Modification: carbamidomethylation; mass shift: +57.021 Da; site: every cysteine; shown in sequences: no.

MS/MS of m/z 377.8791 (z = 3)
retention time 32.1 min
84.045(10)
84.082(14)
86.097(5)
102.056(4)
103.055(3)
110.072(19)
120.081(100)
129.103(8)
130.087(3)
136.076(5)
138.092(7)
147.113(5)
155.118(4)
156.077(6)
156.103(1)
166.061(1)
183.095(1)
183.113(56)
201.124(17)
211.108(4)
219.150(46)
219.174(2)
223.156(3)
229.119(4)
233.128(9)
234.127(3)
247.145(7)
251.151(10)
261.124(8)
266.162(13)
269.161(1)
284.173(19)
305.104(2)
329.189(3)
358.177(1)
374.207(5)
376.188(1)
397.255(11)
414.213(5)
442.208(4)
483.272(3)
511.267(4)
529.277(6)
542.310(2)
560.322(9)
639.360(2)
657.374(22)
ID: EVFVPYLHK
Confidence in the match: 0.99
Chemical formula: C56H82N12O13
Calculated mass: 1130.6124 Da
Bond coverage: 7 of 8
Protein: 5-formyltetrahydrofolate cyclo-ligase (SMACR_00995, A0A8S8ZP10)
Protein's organism: Sordaria macrospora
Observed mass: 1130.615 Da
Order not fixed by the main ion series: E1-V2
Matched peaks:
imm(F): 120.081
int(VF-CO): 219.150
y5: 657.374
imm(H): 110.072
y2: 284.173
a2: 201.124
imm(K-NH3): 84.082
y2-H2O: 266.162
y3: 397.255
int(LH): 251.151
imm(E-H2O): 84.045
y4: 560.322
int(PY-CO): 233.128
y1-H2O: 129.103
int(PY): 261.124
int(VF): 247.145
y1: 147.113
imm(Y): 136.076
int(YLH): 414.213
imm(L/I): 86.097
int(PYL): 374.207
int(PYLH): 511.267
b2-H2O: 211.108
a1: 102.056
b2: 229.119
int(LH-CO): 223.156
y1-NH3: 130.087
y5++: 329.189
y4-H2O: 542.310
b3-H2O: 358.177
b3: 376.188

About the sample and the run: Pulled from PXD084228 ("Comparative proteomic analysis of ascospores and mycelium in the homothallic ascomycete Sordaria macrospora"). The sample originates from Sordaria macrospora. Mycelium (liquid SWG, 4 days) or ascospores (solid SWG, 9-12 days) ground in liquid nitrogen, lysed; 12% SDS-PAGE lanes cut into 6 slices, in-gel digestion, C18 STAGE tips; nanoLC C18 on Q Exactive HF, data-dependent top-10 HCD. Enzyme: trypsin. These are HCD spectra acquired on Q Exactive HF.